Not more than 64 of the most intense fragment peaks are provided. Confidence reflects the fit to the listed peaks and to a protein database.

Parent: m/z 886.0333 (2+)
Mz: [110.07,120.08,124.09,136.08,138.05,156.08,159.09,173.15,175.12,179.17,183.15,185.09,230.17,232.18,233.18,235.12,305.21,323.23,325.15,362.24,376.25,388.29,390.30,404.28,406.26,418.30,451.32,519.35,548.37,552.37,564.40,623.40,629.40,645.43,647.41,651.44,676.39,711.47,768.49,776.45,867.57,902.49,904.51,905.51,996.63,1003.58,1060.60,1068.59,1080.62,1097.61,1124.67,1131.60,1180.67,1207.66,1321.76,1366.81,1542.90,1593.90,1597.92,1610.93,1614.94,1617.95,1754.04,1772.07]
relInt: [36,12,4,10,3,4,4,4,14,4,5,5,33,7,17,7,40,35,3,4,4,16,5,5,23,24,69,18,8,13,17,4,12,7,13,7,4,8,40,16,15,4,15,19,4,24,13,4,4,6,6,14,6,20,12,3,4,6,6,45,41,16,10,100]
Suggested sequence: (tmtpro)-TLQEQVGFLK(tmtpro)
Confidence: 0.99
Modifications: a TMTpro tag on the N-terminus and a TMTpro tag on K10 | Formula: C69[13C]14H137N15[15N]4O22 | Calculated mass: 1770.0537 Da | Precursor mass error: -0.9 ppm | Cleavages seen: 9 of 9 | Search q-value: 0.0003 | Source protein: Lamin-L(III)-like isoform X1 (LOC103058782, A0A9F5N2T5) | Species: Python bivittatus | Residues whose order the peaks leave open: none
What each peak is: [(451.32, "y1"), (564.40, "y2"), (711.47, "y3"), (768.49, "y4"), (867.57, "y5"), (1124.67, "y7"), (406.26, "b1"), (519.35, "b2"), (647.41, "b3"), (776.45, "b4"), (904.51, "b5"), (1003.58, "b6"), (1060.60, "b7"), (1207.66, "b8"), (629.40, "b3-H2O"), (120.08, "immonium F"), (305.21, "cleaved tag")]

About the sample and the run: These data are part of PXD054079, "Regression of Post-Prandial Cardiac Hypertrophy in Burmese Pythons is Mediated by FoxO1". The biological material was derived from Python bivittatus. Recorded for this sample: material: heart ventricle tissue; mixed: pooled feeding timepoints (TMT multiplex). Digestion of the proteins employed trypsin. Acquisition was done on Q Exactive HF-X. Charge deconvolution was applied to those fragments whose charge was readable.